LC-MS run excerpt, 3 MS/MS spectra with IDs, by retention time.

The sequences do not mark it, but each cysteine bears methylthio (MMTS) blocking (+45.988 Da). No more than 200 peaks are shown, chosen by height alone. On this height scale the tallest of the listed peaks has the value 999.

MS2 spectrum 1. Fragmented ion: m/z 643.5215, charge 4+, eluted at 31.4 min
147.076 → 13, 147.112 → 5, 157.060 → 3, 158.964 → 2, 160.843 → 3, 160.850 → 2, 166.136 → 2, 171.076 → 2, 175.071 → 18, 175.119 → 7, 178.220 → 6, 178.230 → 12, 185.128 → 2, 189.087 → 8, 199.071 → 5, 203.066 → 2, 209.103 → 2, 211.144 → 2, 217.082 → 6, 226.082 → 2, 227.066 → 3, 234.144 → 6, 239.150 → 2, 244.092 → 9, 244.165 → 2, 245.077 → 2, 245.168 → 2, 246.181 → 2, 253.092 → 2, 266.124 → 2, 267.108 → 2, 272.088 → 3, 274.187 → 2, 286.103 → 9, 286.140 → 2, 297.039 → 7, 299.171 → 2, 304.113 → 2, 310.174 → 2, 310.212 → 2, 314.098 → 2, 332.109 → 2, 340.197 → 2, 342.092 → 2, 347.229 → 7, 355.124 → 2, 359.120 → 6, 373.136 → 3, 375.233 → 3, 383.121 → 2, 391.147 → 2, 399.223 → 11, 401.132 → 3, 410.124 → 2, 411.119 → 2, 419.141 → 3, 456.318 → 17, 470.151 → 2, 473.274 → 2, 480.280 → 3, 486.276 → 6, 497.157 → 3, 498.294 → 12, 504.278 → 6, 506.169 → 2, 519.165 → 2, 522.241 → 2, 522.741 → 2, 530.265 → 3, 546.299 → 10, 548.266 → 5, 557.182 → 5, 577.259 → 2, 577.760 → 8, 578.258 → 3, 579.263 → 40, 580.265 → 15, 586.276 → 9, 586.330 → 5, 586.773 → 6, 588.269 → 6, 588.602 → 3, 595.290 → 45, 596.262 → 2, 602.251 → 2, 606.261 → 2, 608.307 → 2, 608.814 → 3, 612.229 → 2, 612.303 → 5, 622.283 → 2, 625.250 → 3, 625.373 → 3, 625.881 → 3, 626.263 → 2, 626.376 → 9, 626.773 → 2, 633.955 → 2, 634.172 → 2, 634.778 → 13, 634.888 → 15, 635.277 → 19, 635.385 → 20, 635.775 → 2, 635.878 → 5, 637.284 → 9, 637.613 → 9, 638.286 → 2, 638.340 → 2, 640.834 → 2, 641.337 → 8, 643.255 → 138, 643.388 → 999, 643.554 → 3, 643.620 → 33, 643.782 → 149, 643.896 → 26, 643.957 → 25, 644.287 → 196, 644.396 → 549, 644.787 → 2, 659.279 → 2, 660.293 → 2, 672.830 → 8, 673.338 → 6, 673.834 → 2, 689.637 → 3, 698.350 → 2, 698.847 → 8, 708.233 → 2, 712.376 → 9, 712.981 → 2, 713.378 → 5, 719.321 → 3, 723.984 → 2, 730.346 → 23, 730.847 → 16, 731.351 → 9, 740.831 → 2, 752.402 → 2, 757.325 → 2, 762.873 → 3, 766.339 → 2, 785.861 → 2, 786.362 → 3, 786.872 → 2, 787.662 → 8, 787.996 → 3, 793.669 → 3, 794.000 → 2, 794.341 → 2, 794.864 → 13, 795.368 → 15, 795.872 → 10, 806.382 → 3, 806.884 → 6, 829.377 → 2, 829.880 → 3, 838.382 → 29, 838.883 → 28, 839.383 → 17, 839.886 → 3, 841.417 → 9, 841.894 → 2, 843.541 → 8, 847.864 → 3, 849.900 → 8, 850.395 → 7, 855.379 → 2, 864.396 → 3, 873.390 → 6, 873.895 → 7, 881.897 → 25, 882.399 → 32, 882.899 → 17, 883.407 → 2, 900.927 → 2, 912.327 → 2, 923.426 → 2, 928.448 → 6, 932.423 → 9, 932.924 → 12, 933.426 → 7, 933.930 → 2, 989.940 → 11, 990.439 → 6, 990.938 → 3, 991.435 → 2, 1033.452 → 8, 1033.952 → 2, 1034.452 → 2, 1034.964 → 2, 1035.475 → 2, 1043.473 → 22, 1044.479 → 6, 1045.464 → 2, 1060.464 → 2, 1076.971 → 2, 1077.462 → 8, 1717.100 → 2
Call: SSEDSSDTSSEDEEDAKRPQM[Oxidation]PK
ID confidence: 0.99
Other candidates: none found
Elemental formula: C99H159N29O49S; Calculated monoisotopic mass: 2570.0562 Da; Share of listed intensity explained: 14%; Taxon: Mus musculus; Precursor neutral mass: 2570.057 Da; Stretches of unproven order: E14-D15, A16-M21
Assignments: 882.399 is y15²⁺ iso1, 838.382 is y14²⁺, 838.883 is y14²⁺ iso1, 881.897 is y15²⁺, 730.346 is y12²⁺, 175.071 is b2, 882.899 is y15²⁺ iso2, 839.383 is y14²⁺ iso2, 730.847 is y12²⁺ iso1, 795.368 is y13²⁺ iso1, 794.864 is y13²⁺, 147.076 is a2, 932.924 is y16²⁺ iso1, 989.940 is y17²⁺, 795.872 is y13²⁺ iso2, 286.103 is b3-H2O, 932.423 is y16²⁺, 731.351 is y12²⁺ iso2, 1033.452 is y18²⁺, 672.830 is y11²⁺, 849.900 is y15-CH4SO²⁺, 850.395 is y15-CH4SO²⁺ iso1, 873.895 is y15-NH3²⁺ iso1, 933.426 is y16²⁺ iso2, 673.338 is y11²⁺ iso1, 990.439 is y17²⁺ iso1, 873.390 is y15-NH3²⁺, 588.269 is y15³⁺, 486.276 is y8²⁺, 147.112 is y1, 839.886 is y14²⁺ iso3, 762.873 is y13-CH4SO²⁺, 608.814 is y10²⁺ iso1, 786.362 is y13-NH3²⁺, 401.132 is b4-H2O, 419.141 is b4, 829.880 is y14-H2O²⁺ iso1, 157.060 is b2-H2O, 990.938 is y17²⁺ iso2, 806.382 is y14-CH4SO²⁺, 588.602 is y15³⁺ iso1, 244.165 is y2, 785.861 is y13-H2O²⁺, 1033.952 is y18²⁺ iso1, 708.233 is b7, 640.834 is y11-CH4SO²⁺, 391.147 is a4, 608.307 is y10²⁺, 332.109 is SED internal, 660.293 is y17³⁺, 829.377 is y14-H2O²⁺, 883.407 is y15²⁺ iso3, 933.930 is y16²⁺ iso3, 991.435 is y17²⁺ iso3, 923.426 is y16-H2O²⁺, 1034.452 is y18²⁺ iso2, 314.098 is SED-H2O internal, 506.169 is b5, 698.350 is y12-CH4SO²⁺, 673.834 is y11²⁺ iso2, 304.113 is b3, 1076.971 is y19²⁺

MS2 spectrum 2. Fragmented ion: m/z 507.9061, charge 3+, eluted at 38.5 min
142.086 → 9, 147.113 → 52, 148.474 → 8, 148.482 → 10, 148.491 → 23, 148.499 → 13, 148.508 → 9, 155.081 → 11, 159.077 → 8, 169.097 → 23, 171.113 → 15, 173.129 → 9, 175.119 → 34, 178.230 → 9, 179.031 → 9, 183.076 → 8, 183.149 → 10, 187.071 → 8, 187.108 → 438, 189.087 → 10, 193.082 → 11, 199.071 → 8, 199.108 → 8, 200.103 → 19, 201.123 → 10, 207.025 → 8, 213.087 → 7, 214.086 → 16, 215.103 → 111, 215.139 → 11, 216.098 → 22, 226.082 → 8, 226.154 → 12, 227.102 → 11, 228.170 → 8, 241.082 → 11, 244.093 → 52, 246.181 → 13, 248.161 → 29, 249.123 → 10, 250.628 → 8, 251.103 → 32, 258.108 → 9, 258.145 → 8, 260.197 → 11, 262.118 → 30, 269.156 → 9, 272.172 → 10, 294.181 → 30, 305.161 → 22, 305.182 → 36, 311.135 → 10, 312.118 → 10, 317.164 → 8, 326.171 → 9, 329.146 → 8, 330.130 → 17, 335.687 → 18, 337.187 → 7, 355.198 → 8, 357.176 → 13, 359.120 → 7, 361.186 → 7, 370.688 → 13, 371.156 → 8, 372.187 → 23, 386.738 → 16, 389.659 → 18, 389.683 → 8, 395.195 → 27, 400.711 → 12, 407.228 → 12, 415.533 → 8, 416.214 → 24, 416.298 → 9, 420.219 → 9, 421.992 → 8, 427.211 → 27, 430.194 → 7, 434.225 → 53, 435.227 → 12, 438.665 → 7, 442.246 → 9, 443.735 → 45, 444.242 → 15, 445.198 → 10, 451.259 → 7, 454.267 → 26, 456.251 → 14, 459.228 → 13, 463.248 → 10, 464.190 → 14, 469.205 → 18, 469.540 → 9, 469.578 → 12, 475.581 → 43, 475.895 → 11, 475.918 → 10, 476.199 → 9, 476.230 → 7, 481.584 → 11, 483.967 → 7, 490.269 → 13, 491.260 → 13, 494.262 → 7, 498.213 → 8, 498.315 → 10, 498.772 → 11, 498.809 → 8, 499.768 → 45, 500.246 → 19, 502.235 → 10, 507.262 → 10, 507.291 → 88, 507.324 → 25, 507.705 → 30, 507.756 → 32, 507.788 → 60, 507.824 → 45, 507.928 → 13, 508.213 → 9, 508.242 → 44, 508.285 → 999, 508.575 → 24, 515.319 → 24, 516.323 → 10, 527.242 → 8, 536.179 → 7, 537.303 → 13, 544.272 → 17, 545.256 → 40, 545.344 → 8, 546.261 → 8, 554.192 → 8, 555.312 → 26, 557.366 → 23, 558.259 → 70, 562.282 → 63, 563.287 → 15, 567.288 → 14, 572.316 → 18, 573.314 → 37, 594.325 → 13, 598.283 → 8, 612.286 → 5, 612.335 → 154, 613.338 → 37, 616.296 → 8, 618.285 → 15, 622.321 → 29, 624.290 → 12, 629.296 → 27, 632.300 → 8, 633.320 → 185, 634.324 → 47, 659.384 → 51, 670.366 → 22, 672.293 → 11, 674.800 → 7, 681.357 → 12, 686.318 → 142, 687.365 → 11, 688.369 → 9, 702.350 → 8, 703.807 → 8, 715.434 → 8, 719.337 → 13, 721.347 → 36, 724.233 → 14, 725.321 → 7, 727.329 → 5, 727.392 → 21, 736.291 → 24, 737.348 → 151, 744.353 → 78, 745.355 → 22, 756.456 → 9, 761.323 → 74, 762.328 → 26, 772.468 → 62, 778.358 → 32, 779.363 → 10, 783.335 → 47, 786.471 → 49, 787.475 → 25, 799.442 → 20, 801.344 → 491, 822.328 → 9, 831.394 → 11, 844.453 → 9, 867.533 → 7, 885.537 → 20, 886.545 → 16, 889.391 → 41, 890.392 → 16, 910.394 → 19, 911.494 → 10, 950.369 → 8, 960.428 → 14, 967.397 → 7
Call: KPEVTGCQAQEGTK
ID confidence: 0.99
Other candidates: none found
Elemental formula: C61H104N18O23S2; Calculated monoisotopic mass: 1520.6963 Da; Share of listed intensity explained: 19%; Taxon: Mus musculus; Precursor neutral mass: 1520.696 Da; Stretches of unproven order: K1-P2, C7-Q8
Assignments: 633.320 is y6, 612.335 is b6, 744.353 is y7-NH3, 562.282 is y5, 434.225 is y4, 147.113 is y1, 634.324 is y6 iso1, 889.391 is b8, 545.256 is y5-NH3, 613.338 is b6 iso1, 305.182 is y3, 248.161 is y2, 555.312 is b5, 454.267 is b4, 416.214 is y4-H2O, 169.097 is b3-H2O²⁺, 372.187 is y7-H2O²⁺, 745.355 is y7-NH3 iso1, 544.272 is y5-H2O, 890.392 is b8 iso1, 563.287 is y5 iso1, 960.428 is b9, 594.325 is b6-H2O, 537.303 is b5-H2O, 435.227 is y4 iso1, 226.154 is b2, 311.135 is AQE-H2O internal, 502.235 is p-NH3³⁺, 445.198 is b8²⁺, 326.171 is PEV internal, 269.156 is b5-H2O²⁺, 355.198 is b3, 616.296 is y6-NH3, 546.261 is y5-NH3 iso1, 950.369 is y9-NH3, 317.164 is y6²⁺, 329.146 is AQE internal, 258.145 is VTG internal, 967.397 is y9, 337.187 is b3-H2O
Further peaks fit a co-eluting peptide: DVDGAYM[Oxidation]TK/2 at m/z 508.22, with 215.103 is b2, 330.130 is b3, 395.195 is y3, 558.259 is y4, 629.296 is y5, 686.318 is y6, 801.344 is y7

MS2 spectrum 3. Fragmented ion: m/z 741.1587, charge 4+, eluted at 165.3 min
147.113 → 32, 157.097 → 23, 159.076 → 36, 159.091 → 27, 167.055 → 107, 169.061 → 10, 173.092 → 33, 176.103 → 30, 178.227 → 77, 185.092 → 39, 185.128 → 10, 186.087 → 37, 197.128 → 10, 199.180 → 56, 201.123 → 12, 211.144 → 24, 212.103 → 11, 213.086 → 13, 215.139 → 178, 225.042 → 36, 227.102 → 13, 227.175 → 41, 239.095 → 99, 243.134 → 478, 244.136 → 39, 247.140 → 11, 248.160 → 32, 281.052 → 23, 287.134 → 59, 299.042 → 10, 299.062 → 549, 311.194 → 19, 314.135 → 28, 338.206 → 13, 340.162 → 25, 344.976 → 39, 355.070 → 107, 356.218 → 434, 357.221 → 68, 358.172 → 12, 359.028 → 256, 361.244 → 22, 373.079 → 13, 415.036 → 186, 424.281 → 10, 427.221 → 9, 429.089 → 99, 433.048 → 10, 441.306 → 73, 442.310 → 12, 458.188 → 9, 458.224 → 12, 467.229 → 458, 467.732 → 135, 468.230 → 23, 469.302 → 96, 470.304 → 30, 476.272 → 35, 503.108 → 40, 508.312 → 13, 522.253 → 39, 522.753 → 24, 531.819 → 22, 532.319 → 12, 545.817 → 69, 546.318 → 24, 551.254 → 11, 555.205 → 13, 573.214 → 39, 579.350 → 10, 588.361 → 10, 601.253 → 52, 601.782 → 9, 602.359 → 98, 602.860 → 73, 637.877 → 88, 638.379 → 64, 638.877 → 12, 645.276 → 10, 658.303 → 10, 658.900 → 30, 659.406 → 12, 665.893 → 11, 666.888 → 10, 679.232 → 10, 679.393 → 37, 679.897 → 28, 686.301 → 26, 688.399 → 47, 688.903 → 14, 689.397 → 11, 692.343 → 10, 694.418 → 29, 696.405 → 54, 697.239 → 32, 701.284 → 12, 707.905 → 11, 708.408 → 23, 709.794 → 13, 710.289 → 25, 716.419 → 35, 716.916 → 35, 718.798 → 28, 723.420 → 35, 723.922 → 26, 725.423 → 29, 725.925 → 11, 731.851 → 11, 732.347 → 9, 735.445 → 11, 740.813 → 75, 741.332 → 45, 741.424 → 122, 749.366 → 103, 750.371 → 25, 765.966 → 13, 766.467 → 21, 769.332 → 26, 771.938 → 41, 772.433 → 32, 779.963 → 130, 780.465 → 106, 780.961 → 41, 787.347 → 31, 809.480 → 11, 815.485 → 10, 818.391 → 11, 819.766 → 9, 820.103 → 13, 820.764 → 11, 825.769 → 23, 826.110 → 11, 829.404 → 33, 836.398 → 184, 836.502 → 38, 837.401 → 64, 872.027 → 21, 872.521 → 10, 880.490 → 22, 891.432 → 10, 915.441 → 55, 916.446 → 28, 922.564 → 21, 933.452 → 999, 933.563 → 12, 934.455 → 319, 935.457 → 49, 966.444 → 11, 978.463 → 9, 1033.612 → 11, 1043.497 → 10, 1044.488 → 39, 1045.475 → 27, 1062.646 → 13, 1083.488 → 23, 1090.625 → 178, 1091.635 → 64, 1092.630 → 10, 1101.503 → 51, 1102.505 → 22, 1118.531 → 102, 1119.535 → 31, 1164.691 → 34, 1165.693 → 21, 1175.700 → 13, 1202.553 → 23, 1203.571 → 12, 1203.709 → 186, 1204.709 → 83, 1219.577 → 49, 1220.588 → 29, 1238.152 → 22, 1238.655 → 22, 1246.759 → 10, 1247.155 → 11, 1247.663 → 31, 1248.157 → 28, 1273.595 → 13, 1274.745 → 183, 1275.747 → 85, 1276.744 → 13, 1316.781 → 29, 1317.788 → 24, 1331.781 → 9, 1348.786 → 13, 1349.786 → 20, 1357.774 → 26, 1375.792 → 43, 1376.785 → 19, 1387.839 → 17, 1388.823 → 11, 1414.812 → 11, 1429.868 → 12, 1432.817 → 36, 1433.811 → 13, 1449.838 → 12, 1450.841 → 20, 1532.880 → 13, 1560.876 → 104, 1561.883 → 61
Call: LELLPDTLLRPSPLLATGQPSGSEDLTK
ID confidence: 0.99
Other candidates: none found
Elemental formula: C131H221N33O44; Calculated monoisotopic mass: 2960.6070 Da; Share of listed intensity explained: 53%; Taxon: Mus musculus; Precursor neutral mass: 2960.606 Da; Stretches of unproven order: L1-E2, P5-R10, P11-S12, G18-Q19, S23-E24
Assignments: 933.452 is y9, 243.134 is b2, 467.229 is y9²⁺, 356.218 is b3, 934.455 is y9 iso1, 836.398 is y8, 215.139 is a2, 467.732 is y9²⁺ iso1, 779.963 is b14²⁺, 780.465 is b14²⁺ iso1, 749.366 is y7, 1118.531 is y11, 469.302 is b4, 441.306 is a4, 357.221 is b3 iso1, 837.401 is y8 iso1, 287.134 is TGQ internal, 199.180 is LL-CO internal, 915.441 is y9-H2O, 696.405 is PDTLLR internal, 1101.503 is y11-NH3, 935.457 is y9 iso2, 1219.577 is y12, 227.175 is LL internal, 780.961 is b14²⁺ iso2, 244.136 is b2 iso1, 573.214 is PSGSED internal, 1044.488 is y10-NH3, 185.092 is PS internal, 522.253 is y10-H2O²⁺, 836.502 is b15²⁺, 186.087 is GQ internal, 159.076 is TG internal, 476.272 is y4, 723.420 is b13²⁺, 1164.691 is b10, 173.092 is AT internal, 248.160 is y2, 147.113 is y1, 1119.535 is y11 iso1, 1247.663 is y24²⁺ iso1, 470.304 is b4 iso1, 1220.588 is y12 iso1, 916.446 is y9-H2O iso1, 314.135 is PDT internal, 1248.157 is y24²⁺ iso2, 723.922 is b13²⁺ iso1, 750.371 is y7 iso1, 211.144 is LP internal, 522.753 is y10-H2O²⁺ iso1, 157.097 is PS-CO internal, 1202.553 is y12-NH3, 468.230 is y9²⁺ iso2, 361.244 is y3, 1238.152 is y24-H2O²⁺, 1238.655 is y24-H2O²⁺ iso1, 1102.505 is y11-NH3 iso1, 872.027 is b16²⁺, 1165.693 is b10 iso1, 1349.786 is b12 iso1, 1348.786 is b12, 1273.595 is y13-NH3, 213.086 is PD internal, 508.312 is PSPLL internal, 338.206 is b3-H2O, 458.224 is y9-H2O²⁺, 358.172 is ATGQ internal, 442.310 is a4 iso1, 818.391 is y8-H2O, 551.254 is y11-NH3²⁺, 1247.155 is y24²⁺, 665.893 is b12-H2O²⁺, 185.128 is LA internal, 872.521 is b16²⁺ iso1, 579.350 is PSPLLA internal, 692.343 is y6, 1043.497 is y10-H2O, 601.782 is y12-NH3²⁺, 458.188 is PSGSE internal, 427.221 is LPDT internal

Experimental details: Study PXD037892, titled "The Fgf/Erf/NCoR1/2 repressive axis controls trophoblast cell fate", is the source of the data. Sample from Mus musculus. Conditions of this sample: strain: TSGFP trophoblast stem cell line; material: trophoblast stem cells; genotype: Tbl1x-3xFlag overexpression; treatment: PD0325901; dose: 3 µM; extract: anti-FLAG co-immunoprecipitation of nuclear extract, on-bead digest; method: Orbitrap Fusion Lumos. Enzymatic digestion was performed using trypsin. Note that fragmentation was by HCD.